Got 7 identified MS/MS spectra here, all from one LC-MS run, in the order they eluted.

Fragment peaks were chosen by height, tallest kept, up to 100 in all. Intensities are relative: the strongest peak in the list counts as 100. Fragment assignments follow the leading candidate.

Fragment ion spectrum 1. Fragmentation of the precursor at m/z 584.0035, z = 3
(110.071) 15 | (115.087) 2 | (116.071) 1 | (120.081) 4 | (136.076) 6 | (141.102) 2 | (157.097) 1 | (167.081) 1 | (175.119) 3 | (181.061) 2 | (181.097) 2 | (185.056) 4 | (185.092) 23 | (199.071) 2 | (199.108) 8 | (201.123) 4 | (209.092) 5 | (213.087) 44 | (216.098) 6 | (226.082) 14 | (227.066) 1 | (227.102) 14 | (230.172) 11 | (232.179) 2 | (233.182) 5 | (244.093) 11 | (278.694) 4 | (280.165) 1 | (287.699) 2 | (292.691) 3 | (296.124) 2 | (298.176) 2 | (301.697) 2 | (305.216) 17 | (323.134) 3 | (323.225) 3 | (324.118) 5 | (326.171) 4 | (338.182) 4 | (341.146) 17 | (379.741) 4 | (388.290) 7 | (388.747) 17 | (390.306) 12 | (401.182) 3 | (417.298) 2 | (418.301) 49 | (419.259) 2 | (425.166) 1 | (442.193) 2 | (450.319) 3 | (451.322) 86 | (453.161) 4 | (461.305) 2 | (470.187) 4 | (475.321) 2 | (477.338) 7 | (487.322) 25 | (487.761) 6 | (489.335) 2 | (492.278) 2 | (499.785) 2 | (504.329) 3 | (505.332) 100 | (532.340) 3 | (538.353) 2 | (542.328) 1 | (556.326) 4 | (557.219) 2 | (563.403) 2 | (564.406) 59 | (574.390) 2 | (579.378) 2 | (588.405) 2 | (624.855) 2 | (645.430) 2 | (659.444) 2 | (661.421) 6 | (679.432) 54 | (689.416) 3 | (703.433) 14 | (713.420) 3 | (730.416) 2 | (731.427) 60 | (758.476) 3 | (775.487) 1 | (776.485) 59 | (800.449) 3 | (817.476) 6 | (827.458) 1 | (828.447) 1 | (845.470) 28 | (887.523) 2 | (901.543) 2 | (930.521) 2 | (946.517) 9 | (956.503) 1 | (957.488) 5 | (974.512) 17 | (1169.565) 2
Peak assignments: {"157.097": "int. SP-CO", "167.081": "int. SP-H2O", "185.092": "int. SP", "199.108": "int. PE-CO", "209.092": "int. PE-H2O", "213.087": "int. PD", "216.098": "int. EN-CO", "226.082": "int. EN-H2O", "227.102": "int. PE", "244.093": "int. EN", "305.216": "whole tag", "323.134": "int. PEN-H2O", "326.171": "int. PDL", "341.146": "int. PEN", "379.741": "y4-H2O^2+", "388.747": "y4^2+", "390.306": "a1", "418.301": "b1", "451.322": "y1", "470.187": "int. PENE", "477.338": "a2", "487.322": "b2-H2O", "505.332": "b2", "564.406": "y2", "574.390": "a3", "661.421": "y3-H2O", "679.432": "y3", "703.433": "a4", "713.420": "b4-H2O", "731.427": "b4", "758.476": "y4-H2O", "776.485": "y4", "817.476": "a5", "827.458": "b5-H2O", "828.447": "b5-NH3", "845.470": "b5", "887.523": "y5-H2O", "946.517": "a6", "956.503": "b6-H2O", "957.488": "b6-NH3", "974.512": "b6", "1169.565": "b8-NH3"}
Likeliest peptide: [TMTpro]-LSPENEPDLK[TMTpro]
Confidence in the match: very high
Mods: a TMTpro tag on the N-terminus and a TMTpro tag on K10; Protein's organism: Homo sapiens; Observed mass: 1748.989 Da

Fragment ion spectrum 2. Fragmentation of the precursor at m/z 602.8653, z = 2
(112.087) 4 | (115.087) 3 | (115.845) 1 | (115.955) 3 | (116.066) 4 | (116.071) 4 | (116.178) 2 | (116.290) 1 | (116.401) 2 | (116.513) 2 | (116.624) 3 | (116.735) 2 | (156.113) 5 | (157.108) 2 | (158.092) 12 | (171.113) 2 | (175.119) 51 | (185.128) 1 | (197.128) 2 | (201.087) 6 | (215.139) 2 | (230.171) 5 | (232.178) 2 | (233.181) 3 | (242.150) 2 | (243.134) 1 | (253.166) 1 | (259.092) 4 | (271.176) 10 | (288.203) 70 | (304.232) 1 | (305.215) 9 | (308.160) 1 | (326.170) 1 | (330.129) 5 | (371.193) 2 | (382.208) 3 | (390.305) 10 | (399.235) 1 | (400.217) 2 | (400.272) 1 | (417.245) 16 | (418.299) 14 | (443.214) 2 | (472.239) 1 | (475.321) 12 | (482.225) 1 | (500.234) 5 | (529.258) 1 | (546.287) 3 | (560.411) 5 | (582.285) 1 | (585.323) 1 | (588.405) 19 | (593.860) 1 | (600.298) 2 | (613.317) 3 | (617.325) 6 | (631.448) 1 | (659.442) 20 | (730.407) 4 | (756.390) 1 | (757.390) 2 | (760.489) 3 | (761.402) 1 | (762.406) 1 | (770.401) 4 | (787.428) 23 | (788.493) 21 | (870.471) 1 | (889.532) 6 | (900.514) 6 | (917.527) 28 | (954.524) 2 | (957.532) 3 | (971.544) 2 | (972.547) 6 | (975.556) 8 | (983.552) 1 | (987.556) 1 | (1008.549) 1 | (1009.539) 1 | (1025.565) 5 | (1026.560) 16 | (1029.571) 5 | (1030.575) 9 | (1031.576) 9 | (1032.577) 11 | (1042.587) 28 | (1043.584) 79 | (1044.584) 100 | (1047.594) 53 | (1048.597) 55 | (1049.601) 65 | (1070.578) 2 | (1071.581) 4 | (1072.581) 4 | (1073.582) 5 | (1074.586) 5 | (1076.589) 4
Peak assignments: {"112.087": "R-NH3 immonium", "157.108": "y1-H2O", "158.092": "y1-NH3", "175.119": "y1", "242.150": "int. GLA", "271.176": "y2-NH3", "288.203": "y2", "305.215": "whole tag", "330.129": "int. AEE", "371.193": "int. GLAE", "390.305": "a1", "399.235": "y3-H2O", "400.217": "y3-NH3", "417.245": "y3", "418.299": "b1", "443.214": "int. LAEE", "475.321": "b2", "529.258": "y4-NH3", "546.287": "y4", "560.411": "a3", "588.405": "b3", "593.860": "p-H2O^2+", "600.298": "y5-NH3", "617.325": "y5", "631.448": "a4", "659.442": "b4", "730.407": "y6", "760.489": "a5", "770.401": "y7-NH3", "787.428": "y7", "788.493": "b5", "889.532": "a6", "917.527": "b6"}
Likeliest peptide: [TMTpro]-IGLAEEIR
Confidence in the match: very high
Mods: a TMTpro tag on the N-terminus; Protein's organism: Homo sapiens; Observed mass: 1203.716 Da

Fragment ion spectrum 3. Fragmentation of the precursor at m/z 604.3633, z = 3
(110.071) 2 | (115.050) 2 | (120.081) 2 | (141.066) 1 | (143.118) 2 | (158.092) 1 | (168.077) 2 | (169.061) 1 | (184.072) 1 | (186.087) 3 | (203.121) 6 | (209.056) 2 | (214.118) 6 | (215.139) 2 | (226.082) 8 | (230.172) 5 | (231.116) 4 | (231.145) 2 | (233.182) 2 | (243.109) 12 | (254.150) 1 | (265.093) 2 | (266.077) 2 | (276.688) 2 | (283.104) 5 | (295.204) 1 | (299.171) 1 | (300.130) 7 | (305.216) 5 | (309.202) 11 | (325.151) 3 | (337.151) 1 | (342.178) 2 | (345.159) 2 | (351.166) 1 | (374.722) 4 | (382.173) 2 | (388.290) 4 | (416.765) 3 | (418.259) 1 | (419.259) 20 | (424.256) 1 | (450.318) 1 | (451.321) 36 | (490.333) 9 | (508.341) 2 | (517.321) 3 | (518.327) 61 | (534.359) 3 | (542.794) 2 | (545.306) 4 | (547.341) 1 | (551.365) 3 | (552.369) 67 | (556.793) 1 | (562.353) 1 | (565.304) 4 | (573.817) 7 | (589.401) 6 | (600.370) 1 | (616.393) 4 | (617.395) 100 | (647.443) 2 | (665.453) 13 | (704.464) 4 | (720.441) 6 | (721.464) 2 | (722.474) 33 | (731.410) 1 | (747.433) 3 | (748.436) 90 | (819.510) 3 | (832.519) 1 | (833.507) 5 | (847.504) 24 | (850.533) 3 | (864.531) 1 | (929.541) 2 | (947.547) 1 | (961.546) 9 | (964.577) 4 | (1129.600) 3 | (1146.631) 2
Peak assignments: {"158.092": "int. QG-CO", "186.087": "int. QG", "203.121": "int. VM-CO", "214.118": "int. VN", "215.139": "int. LT", "231.116": "int. VM", "243.109": "int. NQ", "276.688": "y2^2+", "299.171": "int. QGL", "300.130": "int. NQG", "305.216": "whole tag", "342.178": "int. VNQ", "345.159": "int. MVN", "416.765": "y5-H2O^2+", "419.259": "b1", "451.321": "y1", "490.333": "a2", "518.327": "b2", "534.359": "y2-H2O", "552.369": "y2", "589.401": "a3", "600.370": "b3-NH3", "617.395": "b3", "647.443": "y3-H2O", "665.453": "y3", "704.464": "y4-H2O", "720.441": "a4", "722.474": "y4", "731.410": "b4-NH3", "748.436": "b4", "819.510": "a5", "832.519": "y5-H2O", "833.507": "y5-NH3", "847.504": "b5", "850.533": "y5", "947.547": "y6-NH3", "961.546": "b6", "964.577": "y6", "1129.600": "b8-NH3", "1146.631": "b8"}
Likeliest peptide: [TMTpro]-NVVMVNQGLTK[TMTpro]
Confidence in the match: very high
Mods: a TMTpro tag on the N-terminus and a TMTpro tag on K11; Protein's organism: Homo sapiens; Observed mass: 1810.068 Da

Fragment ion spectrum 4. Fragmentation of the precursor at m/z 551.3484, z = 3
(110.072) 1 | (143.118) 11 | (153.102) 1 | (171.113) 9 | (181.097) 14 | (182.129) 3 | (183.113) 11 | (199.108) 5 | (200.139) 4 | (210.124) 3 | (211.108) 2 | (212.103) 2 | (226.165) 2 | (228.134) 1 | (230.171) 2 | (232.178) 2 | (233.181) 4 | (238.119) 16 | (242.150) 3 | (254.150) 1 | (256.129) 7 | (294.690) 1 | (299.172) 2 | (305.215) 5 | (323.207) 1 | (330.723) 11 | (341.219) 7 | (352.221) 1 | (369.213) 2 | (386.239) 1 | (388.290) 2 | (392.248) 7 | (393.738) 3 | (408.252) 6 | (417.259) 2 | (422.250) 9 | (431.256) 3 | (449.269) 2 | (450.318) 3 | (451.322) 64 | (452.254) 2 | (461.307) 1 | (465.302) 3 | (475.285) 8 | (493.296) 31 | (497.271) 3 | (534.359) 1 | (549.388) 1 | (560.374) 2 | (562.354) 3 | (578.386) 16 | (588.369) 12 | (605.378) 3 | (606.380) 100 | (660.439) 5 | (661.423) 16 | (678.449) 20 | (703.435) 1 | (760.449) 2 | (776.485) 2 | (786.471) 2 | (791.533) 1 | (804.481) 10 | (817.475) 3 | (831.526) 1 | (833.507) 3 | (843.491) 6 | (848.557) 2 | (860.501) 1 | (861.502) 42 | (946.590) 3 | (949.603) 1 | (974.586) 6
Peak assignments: {"143.118": "int. GI-CO", "171.113": "int. GI", "181.097": "int. PT-H2O", "199.108": "int. PT", "200.139": "int. QV-CO", "226.165": "y1^2+", "228.134": "int. QV", "238.119": "int. PTG-H2O", "242.150": "int. IQ", "256.129": "int. PTG", "299.172": "int. GIQ", "305.215": "whole tag", "341.219": "int. IQV", "369.213": "int. LPTG", "392.248": "b1", "451.322": "y1", "465.302": "a2", "475.285": "b2-H2O", "493.296": "b2", "497.271": "int. PTGIQ", "578.386": "a3", "588.369": "b3-H2O", "606.380": "b3", "660.439": "y3-H2O", "661.423": "y3-NH3", "678.449": "y3", "703.435": "b4", "776.485": "a5", "786.471": "b5-H2O", "791.533": "y4", "804.481": "b5", "831.526": "y5-NH3", "833.507": "a6", "843.491": "b6-H2O", "848.557": "y5", "861.502": "b6", "946.590": "a7", "949.603": "y6", "974.586": "b7"}
Likeliest peptide: [TMTpro]-STLPTGIQVK[TMTpro]
Confidence in the match: very high
Mods: a TMTpro tag on the N-terminus and a TMTpro tag on K10; Protein's organism: Homo sapiens; Observed mass: 1651.023 Da

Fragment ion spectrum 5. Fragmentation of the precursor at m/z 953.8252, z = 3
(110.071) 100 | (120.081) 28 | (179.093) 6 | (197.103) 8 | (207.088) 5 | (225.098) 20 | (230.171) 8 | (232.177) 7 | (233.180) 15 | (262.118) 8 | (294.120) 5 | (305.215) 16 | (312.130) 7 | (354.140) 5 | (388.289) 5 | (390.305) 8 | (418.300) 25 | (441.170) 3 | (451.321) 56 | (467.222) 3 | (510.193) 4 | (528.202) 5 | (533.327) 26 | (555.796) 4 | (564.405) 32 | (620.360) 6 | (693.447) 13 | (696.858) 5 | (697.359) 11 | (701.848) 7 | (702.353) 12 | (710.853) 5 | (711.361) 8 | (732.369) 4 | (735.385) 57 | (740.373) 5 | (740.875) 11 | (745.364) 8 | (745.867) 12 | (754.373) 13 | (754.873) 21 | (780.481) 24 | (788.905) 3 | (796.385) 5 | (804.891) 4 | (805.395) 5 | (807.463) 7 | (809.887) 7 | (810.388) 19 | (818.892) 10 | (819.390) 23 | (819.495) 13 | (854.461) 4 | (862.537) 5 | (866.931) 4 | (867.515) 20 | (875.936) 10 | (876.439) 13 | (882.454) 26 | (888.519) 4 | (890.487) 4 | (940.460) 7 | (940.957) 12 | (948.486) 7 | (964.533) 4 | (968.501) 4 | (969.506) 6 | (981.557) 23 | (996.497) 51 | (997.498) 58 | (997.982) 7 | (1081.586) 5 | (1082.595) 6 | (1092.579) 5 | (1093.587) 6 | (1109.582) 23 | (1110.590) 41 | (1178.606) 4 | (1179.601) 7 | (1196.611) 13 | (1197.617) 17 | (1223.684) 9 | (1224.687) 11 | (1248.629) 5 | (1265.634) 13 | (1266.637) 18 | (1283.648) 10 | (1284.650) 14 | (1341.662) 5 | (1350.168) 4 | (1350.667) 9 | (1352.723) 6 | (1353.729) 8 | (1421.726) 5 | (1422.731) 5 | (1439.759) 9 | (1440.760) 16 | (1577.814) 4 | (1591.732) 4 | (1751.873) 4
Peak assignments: {"110.071": "H immonium", "120.081": "F immonium", "197.103": "int. SH-CO", "207.088": "int. SH-H2O", "225.098": "int. SH", "262.118": "int. FN", "294.120": "int. SSH-H2O", "305.215": "whole tag", "312.130": "int. SSH", "354.140": "int. HSE", "390.305": "a1", "418.300": "b1", "451.321": "y1", "467.222": "int. HSEL", "533.327": "b2", "564.405": "y2", "620.360": "b3", "693.447": "y3", "701.848": "b10-H2O^2+", "702.353": "b10-H2O^2+ iso1", "710.853": "b10^2+", "735.385": "b4", "745.364": "b11-H2O^2+", "745.867": "b11-H2O^2+ iso1", "754.373": "b11^2+", "754.873": "b11^2+ iso1", "780.481": "y4", "788.905": "y11^2+", "809.887": "b12-H2O^2+", "810.388": "b12-NH3^2+", "818.892": "b12^2+", "854.461": "a5", "867.515": "y5", "875.936": "y13^2+", "876.439": "y13^2+ iso1", "882.454": "b5", "964.533": "y6-NH3", "968.501": "a6", "981.557": "y6", "996.497": "b6", "997.498": "b6 iso1", "1081.586": "a7", "1082.595": "a7 iso1", "1092.579": "y7-H2O", "1093.587": "y7-H2O iso1", "1109.582": "b7", "1110.590": "y7", "1178.606": "b8-H2O", "1196.611": "b8", "1197.617": "b8 iso1", "1223.684": "y8", "1224.687": "y8 iso1", "1265.634": "b9-H2O", "1266.637": "b9-H2O iso1", "1283.648": "b9", "1284.650": "b9 iso1", "1352.723": "y9", "1353.729": "y9 iso1", "1422.731": "y10-NH3", "1439.759": "y10"}
Likeliest peptide: [TMTpro]-LDSDFNISSHSELENSSELK[TMTpro]
Confidence in the match: very high
Mods: a TMTpro tag on the N-terminus and a TMTpro tag on K20; Protein's organism: Homo sapiens; Observed mass: 2858.454 Da

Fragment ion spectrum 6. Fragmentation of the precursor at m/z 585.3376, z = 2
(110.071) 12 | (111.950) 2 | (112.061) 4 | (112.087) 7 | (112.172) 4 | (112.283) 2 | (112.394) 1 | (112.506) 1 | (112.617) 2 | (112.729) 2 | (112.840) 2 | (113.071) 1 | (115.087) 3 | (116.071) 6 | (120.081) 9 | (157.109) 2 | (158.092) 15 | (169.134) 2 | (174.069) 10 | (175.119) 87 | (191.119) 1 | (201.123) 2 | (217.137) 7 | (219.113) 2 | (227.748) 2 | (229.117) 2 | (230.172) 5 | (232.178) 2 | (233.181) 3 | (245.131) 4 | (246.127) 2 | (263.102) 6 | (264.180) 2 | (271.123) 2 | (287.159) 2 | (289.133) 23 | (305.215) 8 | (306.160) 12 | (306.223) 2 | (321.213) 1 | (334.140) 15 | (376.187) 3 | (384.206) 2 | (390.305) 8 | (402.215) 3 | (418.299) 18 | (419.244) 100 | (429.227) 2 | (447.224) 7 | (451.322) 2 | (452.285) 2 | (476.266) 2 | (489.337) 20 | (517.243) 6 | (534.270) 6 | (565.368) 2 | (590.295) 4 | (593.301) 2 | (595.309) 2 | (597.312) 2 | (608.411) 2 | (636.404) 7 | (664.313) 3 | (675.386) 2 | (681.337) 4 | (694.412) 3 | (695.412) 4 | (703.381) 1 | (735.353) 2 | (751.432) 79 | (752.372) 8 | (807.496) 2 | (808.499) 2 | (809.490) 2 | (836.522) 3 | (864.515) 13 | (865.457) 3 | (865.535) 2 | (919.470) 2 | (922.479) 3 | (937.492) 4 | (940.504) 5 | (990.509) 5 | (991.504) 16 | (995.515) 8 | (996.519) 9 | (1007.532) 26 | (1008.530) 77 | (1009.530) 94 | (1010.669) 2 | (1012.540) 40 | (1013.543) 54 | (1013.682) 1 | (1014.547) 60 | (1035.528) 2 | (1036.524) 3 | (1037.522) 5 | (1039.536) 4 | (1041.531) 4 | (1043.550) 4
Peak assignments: {"112.087": "R-NH3 immonium", "120.081": "F immonium", "157.109": "y1-H2O", "158.092": "y1-NH3", "175.119": "y1", "191.119": "int. AF-CO", "201.123": "int. DI-CO", "217.137": "int. IM-CO", "219.113": "int. AF", "229.117": "int. DI", "245.131": "int. IM", "263.102": "int. FD", "289.133": "y2-NH3", "305.215": "whole tag", "306.160": "y2", "334.140": "int. AFD", "376.187": "int. FDI", "390.305": "a1", "402.215": "y3-NH3", "418.299": "b1", "419.244": "y3", "447.224": "int. AFDI", "489.337": "b2", "517.243": "y4-NH3", "534.270": "y4", "608.411": "a3", "636.404": "b3", "664.313": "y5-NH3", "681.337": "y5", "735.353": "y6-NH3", "751.432": "b4", "752.372": "y6", "836.522": "a5", "864.515": "b5"}
Likeliest peptide: [TMTpro]-LAFDIMR
Confidence in the match: very high
Mods: a TMTpro tag on the N-terminus; Protein's organism: Homo sapiens; Observed mass: 1168.661 Da

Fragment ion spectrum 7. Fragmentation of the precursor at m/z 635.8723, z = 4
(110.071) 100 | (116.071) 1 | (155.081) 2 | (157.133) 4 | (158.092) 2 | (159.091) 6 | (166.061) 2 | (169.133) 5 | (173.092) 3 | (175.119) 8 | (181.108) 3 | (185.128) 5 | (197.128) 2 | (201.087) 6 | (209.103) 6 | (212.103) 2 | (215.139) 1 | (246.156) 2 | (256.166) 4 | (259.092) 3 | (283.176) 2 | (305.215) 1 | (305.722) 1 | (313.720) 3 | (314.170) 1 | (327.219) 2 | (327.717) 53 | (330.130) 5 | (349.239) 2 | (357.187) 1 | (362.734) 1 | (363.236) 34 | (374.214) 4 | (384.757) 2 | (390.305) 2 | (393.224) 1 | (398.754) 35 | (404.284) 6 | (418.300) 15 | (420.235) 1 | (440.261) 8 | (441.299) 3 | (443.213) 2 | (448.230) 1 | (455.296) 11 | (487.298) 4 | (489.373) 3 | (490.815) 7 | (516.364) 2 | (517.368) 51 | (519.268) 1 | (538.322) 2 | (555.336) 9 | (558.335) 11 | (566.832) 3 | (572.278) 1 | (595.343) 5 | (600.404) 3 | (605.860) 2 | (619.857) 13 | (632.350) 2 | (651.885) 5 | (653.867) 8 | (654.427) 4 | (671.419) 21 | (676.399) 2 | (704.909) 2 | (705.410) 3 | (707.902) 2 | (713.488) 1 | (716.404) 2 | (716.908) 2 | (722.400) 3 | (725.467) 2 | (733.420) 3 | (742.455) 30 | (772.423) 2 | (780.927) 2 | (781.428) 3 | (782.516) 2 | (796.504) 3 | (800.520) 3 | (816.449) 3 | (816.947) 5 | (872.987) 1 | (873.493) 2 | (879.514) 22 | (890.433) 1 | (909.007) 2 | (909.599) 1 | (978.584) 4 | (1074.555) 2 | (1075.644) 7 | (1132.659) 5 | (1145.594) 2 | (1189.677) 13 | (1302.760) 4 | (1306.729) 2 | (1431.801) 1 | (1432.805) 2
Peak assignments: {"110.071": "H immonium", "155.081": "int. GP", "157.133": "int. AL-CO", "158.092": "y1-NH3", "169.133": "int. PV-CO", "173.092": "int. AE-CO", "175.119": "y1", "181.108": "int. HA-CO", "185.128": "int. AL", "197.128": "int. PV", "201.087": "int. AE", "209.103": "int. HA", "212.103": "int. GGP", "246.156": "y2", "256.166": "int. AAL", "259.092": "int. EE", "305.215": "whole tag", "314.170": "int. LAE", "327.717": "b3^2+", "330.130": "int. AEE", "357.187": "y3-NH3", "363.236": "b4^2+", "374.214": "y3", "390.305": "a1", "393.224": "int. HAAL", "398.754": "b5^2+", "418.300": "b1", "440.261": "y8^2+", "443.213": "int. LAEE", "455.296": "b6^2+", "487.298": "y4", "489.373": "a2", "490.815": "b7^2+", "517.368": "b2", "538.322": "y10^2+", "555.336": "b8^2+", "558.335": "y5", "566.832": "y11^2+", "595.343": "y12^2+", "619.857": "b9^2+", "651.885": "y13^2+", "654.427": "b3", "671.419": "y6", "676.399": "b10^2+", "704.909": "b11^2+", "705.410": "b11^2+ iso1", "716.404": "y14^2+", "716.908": "y14^2+ iso1", "725.467": "b4", "733.420": "b12^2+", "742.455": "y7", "780.927": "y15^2+", "781.428": "y15^2+ iso1", "796.504": "b5", "816.449": "y16^2+", "816.947": "y16^2+ iso1", "872.987": "y17^2+", "873.493": "y17^2+ iso1", "879.514": "y8", "978.584": "y9", "1075.644": "y10", "1132.659": "y11", "1189.677": "y12", "1302.760": "y13", "1431.801": "y14", "1432.805": "y14 iso1"}
Likeliest peptide: [TMTpro]-LVHAALAEELGGPVHALAIQAR
Confidence in the match: very high
Mods: a TMTpro tag on the N-terminus; Protein's organism: Homo sapiens; Observed mass: 2539.460 Da

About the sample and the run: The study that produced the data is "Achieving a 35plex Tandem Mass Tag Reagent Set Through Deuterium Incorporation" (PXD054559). The biological material was derived from Homo sapiens. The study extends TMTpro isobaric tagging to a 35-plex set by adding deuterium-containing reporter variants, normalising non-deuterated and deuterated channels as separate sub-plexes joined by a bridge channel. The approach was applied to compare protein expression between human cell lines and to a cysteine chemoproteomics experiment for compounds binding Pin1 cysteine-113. Sample details: material: cells. Enzyme: trypsin. The method of fragmentation was HCD.